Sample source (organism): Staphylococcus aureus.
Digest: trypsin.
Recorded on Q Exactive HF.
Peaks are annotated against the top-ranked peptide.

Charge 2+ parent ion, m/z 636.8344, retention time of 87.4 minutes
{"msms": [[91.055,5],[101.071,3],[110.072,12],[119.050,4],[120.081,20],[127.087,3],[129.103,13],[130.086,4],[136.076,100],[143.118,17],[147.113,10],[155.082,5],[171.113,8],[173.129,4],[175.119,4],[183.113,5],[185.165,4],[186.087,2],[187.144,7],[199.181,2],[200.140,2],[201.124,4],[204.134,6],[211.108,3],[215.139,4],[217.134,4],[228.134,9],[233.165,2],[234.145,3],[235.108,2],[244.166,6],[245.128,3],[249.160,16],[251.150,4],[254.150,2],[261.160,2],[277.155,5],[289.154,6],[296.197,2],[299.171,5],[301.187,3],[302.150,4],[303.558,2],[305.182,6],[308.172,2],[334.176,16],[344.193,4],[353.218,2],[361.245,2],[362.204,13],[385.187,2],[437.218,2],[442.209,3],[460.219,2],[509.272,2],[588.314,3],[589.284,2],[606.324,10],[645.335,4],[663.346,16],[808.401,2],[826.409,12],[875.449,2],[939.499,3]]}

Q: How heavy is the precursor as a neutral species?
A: 1271.654 Da, which is the difference m/z − 1.00728 multiplied by 2.

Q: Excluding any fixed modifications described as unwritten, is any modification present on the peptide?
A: No, nothing to report.

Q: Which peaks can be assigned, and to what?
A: 120.081 F immonium, 127.087 internal GP-28, 129.103 y1-18, 130.086 y1-17, 136.076 Y immonium, 143.118 a2, 147.113 y1, 155.082 internal GP, 171.113 b2, 204.134 y2, 217.134 internal PF-28, 245.128 internal PF, 249.160 internal LY-28, 277.155 internal LY, 302.150 internal GPF, 305.182 y3, 334.176 b3, 344.193 y4-18, 362.204 y4, 460.219 internal PFGTG, 509.272 y5, 588.314 y6-18, 606.324 y6, 645.335 y7-18, 663.346 y7, 808.401 y8-18, 826.409 y8, 939.499 y9

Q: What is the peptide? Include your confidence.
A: GLYLYGPFGTGK
Match confidence: 99%

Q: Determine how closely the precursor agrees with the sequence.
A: Theoretical m/z 636.8348; mass error -0.6 ppm.

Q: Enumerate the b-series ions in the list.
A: b2 and b3.

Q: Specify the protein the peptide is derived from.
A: Helicase loader (dnaI, A0A0U1MMS5), residues 166 to 177 (shared; other genes: 4).

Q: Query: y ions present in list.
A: y1, y2, y3, y4, y5, y6, y7, y8 and y9.